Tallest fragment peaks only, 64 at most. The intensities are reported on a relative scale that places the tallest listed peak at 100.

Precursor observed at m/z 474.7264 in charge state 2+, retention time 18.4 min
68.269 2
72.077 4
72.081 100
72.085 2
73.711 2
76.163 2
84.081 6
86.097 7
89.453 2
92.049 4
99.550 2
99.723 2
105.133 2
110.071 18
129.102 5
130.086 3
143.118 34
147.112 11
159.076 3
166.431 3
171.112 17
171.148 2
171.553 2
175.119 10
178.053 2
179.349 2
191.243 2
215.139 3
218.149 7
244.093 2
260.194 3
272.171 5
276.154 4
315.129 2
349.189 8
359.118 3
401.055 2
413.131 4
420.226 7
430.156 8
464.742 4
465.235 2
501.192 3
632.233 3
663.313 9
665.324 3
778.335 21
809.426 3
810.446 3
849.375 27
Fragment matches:
immonium V	72.08
immonium K-NH3	84.08
y1-H2O+	129.10
y1-NH3+	130.09
a2+	143.12
y1+	147.11
b2+	171.11
y2+	218.15
int. NE	244.09
int. NEA	315.13
y3+	349.19
int. DNE	359.12
y4+	420.23
int. ADNE	430.16
y6+	663.31
y7+	778.34
y8+	849.38
Top candidate: VADNEAMAK, 0.99
Monoisotopic mass: 947.4382 Da
Cleavages seen: 7 of 8
Observed mass: 947.438 Da

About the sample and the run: Experimental condition: organism: bacterioplankton community (unclassified bacteria); material: seawater, 0.2-3 µm filter fraction (free-living bacteria); setting: coastal North Sea, 1 m depth, spring phytoplankton bloom; time: sampling day 7; time of day: 9 pm (late); fraction: gel slice 20. Proteolysis: trypsin. MS instrument: Q Exactive | fragmentation: HCD.